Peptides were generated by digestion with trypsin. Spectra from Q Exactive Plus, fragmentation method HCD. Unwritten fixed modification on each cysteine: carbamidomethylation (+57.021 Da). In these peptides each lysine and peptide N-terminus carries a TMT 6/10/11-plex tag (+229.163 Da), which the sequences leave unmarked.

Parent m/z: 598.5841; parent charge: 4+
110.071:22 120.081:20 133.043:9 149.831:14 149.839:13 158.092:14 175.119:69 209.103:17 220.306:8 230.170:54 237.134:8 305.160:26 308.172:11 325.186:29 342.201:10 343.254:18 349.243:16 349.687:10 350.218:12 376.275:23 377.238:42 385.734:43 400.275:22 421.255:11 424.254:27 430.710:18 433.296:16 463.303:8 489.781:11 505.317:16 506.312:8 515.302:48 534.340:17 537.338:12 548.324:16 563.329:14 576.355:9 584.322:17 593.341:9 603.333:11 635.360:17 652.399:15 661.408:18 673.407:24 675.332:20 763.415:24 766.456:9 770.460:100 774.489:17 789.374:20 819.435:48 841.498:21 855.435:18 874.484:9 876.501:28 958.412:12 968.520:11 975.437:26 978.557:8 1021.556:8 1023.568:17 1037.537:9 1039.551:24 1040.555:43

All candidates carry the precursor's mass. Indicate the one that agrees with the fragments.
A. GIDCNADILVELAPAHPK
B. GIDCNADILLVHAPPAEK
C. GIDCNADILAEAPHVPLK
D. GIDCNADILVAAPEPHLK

Final answer: B, GIDCNADILLVHAPPAEK.

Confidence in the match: 99%
Ion assignments: immonium H (110.071); immonium C(cam) (133.043); intact tag (230.170); internal-VHA (308.172); internal-DIL (342.201); internal-LVH (350.218); y1 (376.275); y5(2+) (385.734); b2 (400.275); y6(2+) (421.255); internal-LLVH (463.303); y7(2+) (489.781); y2 (505.317); b3 (515.302); y3 (576.355); y10(2+) (652.399); y4 (673.407); b4 (675.332); y12(2+) (766.456); y5 (770.460); b5 (789.374); y6 (841.498); b7-NH3 (958.412); b7 (975.437); y7 (978.557)